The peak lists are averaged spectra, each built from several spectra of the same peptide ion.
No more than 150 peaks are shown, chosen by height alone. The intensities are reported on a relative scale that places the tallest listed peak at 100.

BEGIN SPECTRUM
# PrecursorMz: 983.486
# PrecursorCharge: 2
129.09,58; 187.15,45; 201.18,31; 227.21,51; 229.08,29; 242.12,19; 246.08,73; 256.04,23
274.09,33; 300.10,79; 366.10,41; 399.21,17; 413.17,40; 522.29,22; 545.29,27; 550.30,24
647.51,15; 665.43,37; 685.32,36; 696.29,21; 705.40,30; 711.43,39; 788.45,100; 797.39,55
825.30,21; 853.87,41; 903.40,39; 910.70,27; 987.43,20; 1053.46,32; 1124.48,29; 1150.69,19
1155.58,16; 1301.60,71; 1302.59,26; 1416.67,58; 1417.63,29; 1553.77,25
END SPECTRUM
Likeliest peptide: WILHDWSDAHC[Carbamidomethyl]ATLLK
Certainty: firm
Elemental formula: C90H132N24O24S
Theoretical neutral mass: 1964.9567 Da
Explained intensity: 55%
Organism: Zea mays
Residues the ladder does not order: W1-I2, W6-D8, A12-T13
Fragment matches:
545.29: y5
705.40: y6
1301.60: y11
1416.67: y12
1553.77: y13
300.10: b2
413.17: b3
550.30: b4
665.43: b5
1053.46: b8
1124.48: b9
711.43: b11²⁺
797.39: b13²⁺
853.87: b14²⁺
910.70: b15²⁺
129.09: y1-H2O
242.12: y2-H2O
522.29: a4
1302.59: y11 iso1
1417.63: y12 iso1

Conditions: The sample derives from Zea mays. The peptide ions were fragmented by HCD. MS2 resolution: low (0.5 m/z tolerance).